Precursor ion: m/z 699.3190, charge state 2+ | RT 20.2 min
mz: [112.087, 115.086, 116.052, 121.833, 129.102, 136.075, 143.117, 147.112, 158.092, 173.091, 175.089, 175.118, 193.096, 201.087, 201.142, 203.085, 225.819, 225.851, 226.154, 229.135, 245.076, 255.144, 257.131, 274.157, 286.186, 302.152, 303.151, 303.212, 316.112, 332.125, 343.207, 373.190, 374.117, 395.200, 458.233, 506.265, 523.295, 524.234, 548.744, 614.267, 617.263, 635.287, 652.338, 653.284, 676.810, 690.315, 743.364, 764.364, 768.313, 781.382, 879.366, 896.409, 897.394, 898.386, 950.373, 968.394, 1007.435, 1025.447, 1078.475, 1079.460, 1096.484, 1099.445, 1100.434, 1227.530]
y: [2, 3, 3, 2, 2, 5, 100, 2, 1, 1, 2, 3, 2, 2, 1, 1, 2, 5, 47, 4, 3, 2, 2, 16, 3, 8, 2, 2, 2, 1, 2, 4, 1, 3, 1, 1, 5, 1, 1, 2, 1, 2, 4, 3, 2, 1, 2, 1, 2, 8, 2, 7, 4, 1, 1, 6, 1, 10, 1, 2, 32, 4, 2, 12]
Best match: [+57.0215]-LMAEDEEGYRK
Assignment confidence: more likely than not, 80%
Assignments:
ion	m/z
y1 +K	147.112
y2 +R	303.212
y4 +GY	523.295
y5 +E	652.338
y6 +E	781.382
y7 +D	896.409
y8 +E	1025.447
y9 +A	1096.484
y9++	548.744
y10 +M	1227.530
y10++	614.267
b2 +[+57.0215]-LM	302.152
b3 +A	373.190
b5 +ED	617.263
y1-H2O	129.102
y2-NH3	286.186
y4-NH3	506.265
y6-NH3	764.364
y8-H2O	1007.435
y9-H2O	1078.475
y9-NH3	1079.460
a1	143.117
a2	274.157
precursor-H2O++	690.315
internal AE-CO	173.091
internal MA-CO	175.089
internal AE	201.087
internal MA	203.085
internal ED	245.076
internal AED	316.112
internal MAE	332.125
internal EDE	374.117
immonium R-NH3	112.087
immonium Y	136.075

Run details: The sample material stems from Homo sapiens. The sample: strain: Expi293F; material: purified recombinant PBAF complex bound to acetylated nucleosome; treatment: DSS cross-linking with ADP-BeF3. Peptides were produced with trypsin as the protease. Mass spectrometer: Q Exactive. Fragmentation method: HCD.